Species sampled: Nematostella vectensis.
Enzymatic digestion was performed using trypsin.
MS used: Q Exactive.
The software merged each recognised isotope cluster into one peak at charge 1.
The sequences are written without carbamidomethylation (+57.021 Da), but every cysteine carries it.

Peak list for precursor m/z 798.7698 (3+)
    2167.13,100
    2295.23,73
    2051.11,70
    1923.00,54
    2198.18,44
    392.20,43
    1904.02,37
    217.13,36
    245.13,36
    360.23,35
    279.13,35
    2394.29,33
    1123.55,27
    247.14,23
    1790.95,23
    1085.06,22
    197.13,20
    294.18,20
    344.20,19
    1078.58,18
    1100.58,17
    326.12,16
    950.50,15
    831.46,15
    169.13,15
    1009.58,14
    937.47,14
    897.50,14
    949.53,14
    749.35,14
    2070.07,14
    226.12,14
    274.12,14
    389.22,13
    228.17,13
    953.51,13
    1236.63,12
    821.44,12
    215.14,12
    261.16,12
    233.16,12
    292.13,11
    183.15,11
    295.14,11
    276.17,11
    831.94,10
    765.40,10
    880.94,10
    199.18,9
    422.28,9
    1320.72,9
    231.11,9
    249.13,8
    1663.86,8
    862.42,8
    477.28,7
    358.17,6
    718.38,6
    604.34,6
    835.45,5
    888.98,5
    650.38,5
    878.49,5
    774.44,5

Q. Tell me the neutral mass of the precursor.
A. 2393.288 Da = 3 × (m/z − 1.00728).

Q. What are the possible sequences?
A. VPFFIEDLLNKEALDDIFKK (confidence 0.90); else VPFFIEDLLNKEALDDIKFK (confidence 0.05)

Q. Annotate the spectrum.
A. 169.13 (a_2); 197.13 (b_2); 344.20 (b_3); 392.20 (int PFF); 422.28 (y_3); 604.34 (b_5); 650.38 (y_5); 749.35 (int PFFIED); 765.40 (y_6); 831.46 (y_14^2+); 878.49 (y_7); 949.53 (y_8); 1078.58 (y_9); 1320.72 (y_11); 1790.95 (y_15); 1904.02 (y_16); 2051.11 (y_17); 2198.18 (y_18); 2295.23 (y_19); 2394.29 (precursor)

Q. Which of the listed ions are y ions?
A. y3, y5, y6, y7, y8, y9, y11, y14, y15, y16, y17, y18 and y19.

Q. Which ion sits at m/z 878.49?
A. m/z 878.49 represents y_7, namely the last 7 residues (LDDIFKK), charge 1+.